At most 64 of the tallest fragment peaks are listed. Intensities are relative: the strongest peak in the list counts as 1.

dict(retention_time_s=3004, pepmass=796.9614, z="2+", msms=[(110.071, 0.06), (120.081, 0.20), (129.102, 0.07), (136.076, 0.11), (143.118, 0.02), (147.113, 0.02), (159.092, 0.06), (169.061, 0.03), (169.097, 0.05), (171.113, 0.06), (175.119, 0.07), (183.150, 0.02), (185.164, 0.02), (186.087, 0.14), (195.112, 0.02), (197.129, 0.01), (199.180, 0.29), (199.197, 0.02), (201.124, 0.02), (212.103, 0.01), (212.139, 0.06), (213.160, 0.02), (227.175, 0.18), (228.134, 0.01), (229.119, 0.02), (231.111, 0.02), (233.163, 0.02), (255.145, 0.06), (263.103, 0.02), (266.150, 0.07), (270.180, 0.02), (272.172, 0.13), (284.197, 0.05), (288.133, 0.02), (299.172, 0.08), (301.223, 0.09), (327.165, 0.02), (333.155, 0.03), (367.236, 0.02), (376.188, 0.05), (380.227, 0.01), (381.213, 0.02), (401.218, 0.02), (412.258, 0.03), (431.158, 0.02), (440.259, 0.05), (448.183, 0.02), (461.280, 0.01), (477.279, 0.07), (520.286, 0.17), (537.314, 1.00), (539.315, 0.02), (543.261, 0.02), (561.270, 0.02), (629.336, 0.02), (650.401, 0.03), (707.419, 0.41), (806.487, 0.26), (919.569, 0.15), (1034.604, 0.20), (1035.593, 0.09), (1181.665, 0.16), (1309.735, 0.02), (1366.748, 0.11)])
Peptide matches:
- LLGQFDLVGIPPAPR (likely, 80%)
- LLGQFDLVGLPPAPR (long shot, 20%)
I/L variants: identical fragment masses.
Measured neutral mass: 1591.908 Da
Ion assignments, taking the likeliest candidate: 537.314 y5, 707.419 y7, 199.180 a2, 806.487 y8, 1034.604 y10, 120.081 F immonium, 227.175 b2, 520.286 y5-NH3, 1181.665 y11, 919.569 y9, 186.087 internal GQ, 272.172 y2, 1366.748 y13, 299.172 internal LGQ, 266.150 internal PPA, 175.119 y1, 171.113 internal LG, 255.145 y2-NH3, 284.197 b3, 376.188 internal FDL, 440.259 y4, 169.097 internal PA, 650.401 y6, 412.258 b4, 333.155 internal GQF, 448.183 internal GQFD, 213.160 internal LV, 201.124 internal DL-CO, 185.164 internal LV-CO, 263.103 internal FD, 270.180 internal LVG, 1309.735 y12, 229.119 internal DL, 195.112 internal PP, 143.118 internal LG-CO, 367.236 internal VGIP

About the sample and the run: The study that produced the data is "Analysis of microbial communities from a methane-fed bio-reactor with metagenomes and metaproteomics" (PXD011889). The sample: organism: bioreactor microbial community (Methylocystis, Pseudoxanthomonas, Meiothermus); treatment: methane with selenate as electron acceptor. The digesting enzyme was trypsin. Fragmentation by HCD; spectra measured on Q Exactive Plus.